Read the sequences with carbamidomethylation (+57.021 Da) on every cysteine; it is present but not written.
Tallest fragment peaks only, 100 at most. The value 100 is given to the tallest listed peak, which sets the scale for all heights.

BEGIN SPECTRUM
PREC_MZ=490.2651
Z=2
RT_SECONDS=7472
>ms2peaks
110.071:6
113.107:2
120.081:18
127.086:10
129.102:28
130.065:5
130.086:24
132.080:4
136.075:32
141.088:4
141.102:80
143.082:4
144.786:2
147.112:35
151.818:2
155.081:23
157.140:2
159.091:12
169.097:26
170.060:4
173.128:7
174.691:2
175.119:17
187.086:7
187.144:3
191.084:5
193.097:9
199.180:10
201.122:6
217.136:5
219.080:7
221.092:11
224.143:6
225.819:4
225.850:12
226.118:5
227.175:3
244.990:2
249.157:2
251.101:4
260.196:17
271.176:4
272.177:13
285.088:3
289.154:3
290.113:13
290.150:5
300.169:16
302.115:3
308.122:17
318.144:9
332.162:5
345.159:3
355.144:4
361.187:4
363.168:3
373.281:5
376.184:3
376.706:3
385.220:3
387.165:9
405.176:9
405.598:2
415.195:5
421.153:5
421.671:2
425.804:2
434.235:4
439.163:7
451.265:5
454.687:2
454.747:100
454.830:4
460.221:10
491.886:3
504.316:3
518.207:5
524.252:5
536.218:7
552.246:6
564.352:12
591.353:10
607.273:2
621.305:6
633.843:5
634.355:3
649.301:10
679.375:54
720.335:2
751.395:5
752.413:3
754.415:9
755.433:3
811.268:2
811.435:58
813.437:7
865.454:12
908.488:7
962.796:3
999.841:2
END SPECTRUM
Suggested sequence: APGYSMIIK
Confidence in the match: 0.99
Other candidates: -
Mods: none
Chemical formula: C45H74N10O12S
Monoisotopic mass: 978.5208 Da
Error: -5.3 ppm
Intensity explained: 60%
Order not fixed by the main ion series: none
Annotated peaks: 454.747 y8++, 141.102 a2, 811.435 y7, 147.112 y1, 136.075 immonium Y, 129.102 y1-H2O, 169.097 b2, 130.086 y1-NH3, 155.081 int PG, 260.196 y2, 308.122 int GYS, 290.113 int GYS-H2O, 221.092 int GY, 649.301 int PGYSMI, 591.353 y5, 127.086 int PG-CO, 199.180 int II-CO, 405.176 int PGYS, 193.097 int GY-CO, 318.144 int PGY, 754.415 y6, 536.218 int PGYSM, 908.488 y8, 219.080 int SM, 439.163 int GYSM, 332.162 int SMI, 191.084 int SM-CO, 373.281 y3, 226.118 b3, 251.101 int YS, 504.316 y4, 227.175 int II, 720.335 b7

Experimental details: Source species: Homo sapiens. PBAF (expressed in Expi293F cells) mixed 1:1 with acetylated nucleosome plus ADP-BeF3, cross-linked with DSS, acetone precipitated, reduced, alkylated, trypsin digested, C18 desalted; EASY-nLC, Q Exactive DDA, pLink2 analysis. Conditions of this sample: strain: Expi293F; material: purified recombinant PBAF complex bound to acetylated nucleosome; treatment: DSS cross-linking with ADP-BeF3. The proteins were cleaved with trypsin. The instrument in this experiment was Q Exactive; ions were fragmented by HCD.